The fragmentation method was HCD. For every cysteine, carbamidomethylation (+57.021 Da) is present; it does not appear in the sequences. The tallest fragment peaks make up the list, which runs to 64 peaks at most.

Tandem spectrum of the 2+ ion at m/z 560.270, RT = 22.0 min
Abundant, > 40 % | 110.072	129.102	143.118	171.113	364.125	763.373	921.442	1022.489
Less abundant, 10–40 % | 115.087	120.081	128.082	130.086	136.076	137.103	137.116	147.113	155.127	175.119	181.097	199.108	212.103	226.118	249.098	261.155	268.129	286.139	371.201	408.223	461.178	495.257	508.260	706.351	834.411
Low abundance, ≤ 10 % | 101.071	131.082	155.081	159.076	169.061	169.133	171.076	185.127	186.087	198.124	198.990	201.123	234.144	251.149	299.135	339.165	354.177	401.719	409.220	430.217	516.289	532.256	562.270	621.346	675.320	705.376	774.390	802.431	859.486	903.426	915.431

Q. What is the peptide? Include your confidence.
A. PTSAGPNSFNK
ID confidence: fairly confident

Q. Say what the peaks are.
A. 120.08 [imm. F] | 129.10 [y1-H2O] | 130.09 [y1-NH3] | 131.08 [int. SA-CO] | 147.11 [y1] | 155.08 [int. GP] | 159.08 [int. SA] | 171.11 [a2] | 181.10 [b2-H2O] | 199.11 [b2] | 212.10 [int. PN] | 226.12 [int. AGP] | 261.16 [y2] | 268.13 [b3-H2O] | 286.14 [b3] | 299.14 [int. PNS] | 339.17 [b4-H2O] | 408.22 [y3] | 495.26 [y4] | 706.35 [y6] | 763.37 [y7] | 834.41 [y8] | 903.43 [y9-H2O] | 921.44 [y9] | 1022.49 [y10]

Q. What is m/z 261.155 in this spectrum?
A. At m/z 261.155: y2, corresponding to the last 2 residues (NK), charge 1+.

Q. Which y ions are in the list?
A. y1, y2, y3, y4, y6, y7, y8, y9 and y10.

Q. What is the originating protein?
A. PEST proteolytic signal-containing nuclear protein (PCNP, Q8WW12), residues 140 to 150.

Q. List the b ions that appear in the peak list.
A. b2 and b3.